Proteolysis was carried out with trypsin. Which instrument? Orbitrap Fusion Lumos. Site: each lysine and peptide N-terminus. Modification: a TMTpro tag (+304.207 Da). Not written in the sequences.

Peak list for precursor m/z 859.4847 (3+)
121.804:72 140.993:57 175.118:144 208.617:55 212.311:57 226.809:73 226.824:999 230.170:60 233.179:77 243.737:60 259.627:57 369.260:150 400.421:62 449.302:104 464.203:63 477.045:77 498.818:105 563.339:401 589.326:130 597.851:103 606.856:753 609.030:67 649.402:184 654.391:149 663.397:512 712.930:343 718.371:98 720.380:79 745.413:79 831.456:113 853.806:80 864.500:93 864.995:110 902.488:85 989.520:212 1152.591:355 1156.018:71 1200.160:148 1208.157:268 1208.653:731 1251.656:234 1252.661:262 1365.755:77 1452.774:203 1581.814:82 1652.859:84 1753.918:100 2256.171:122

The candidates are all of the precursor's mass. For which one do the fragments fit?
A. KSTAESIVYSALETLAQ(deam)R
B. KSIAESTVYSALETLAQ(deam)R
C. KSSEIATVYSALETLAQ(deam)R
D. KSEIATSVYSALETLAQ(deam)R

Candidate A, KSTAESIVYSALETLAQ(deam)R.

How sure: 95%
What each peak is: 175.118 -> y1, 589.326 -> y5, 718.371 -> y6, 831.456 -> y7, 902.488 -> y8, 989.520 -> y9, 1152.591 -> y10, 1251.656 -> y11, 369.260 -> b1^2, 498.818 -> b4^2, 563.339 -> b5^2, 606.856 -> b6^2, 663.397 -> b7^2, 712.930 -> b8^2, 597.851 -> b6-H2O^2, 654.391 -> b7-H2O^2, 864.500 -> b11-H2O^2, 853.806 -> precursor-NH3^3, 864.995 -> b11-H2O^2 isotope, 1252.661 -> y11 isotope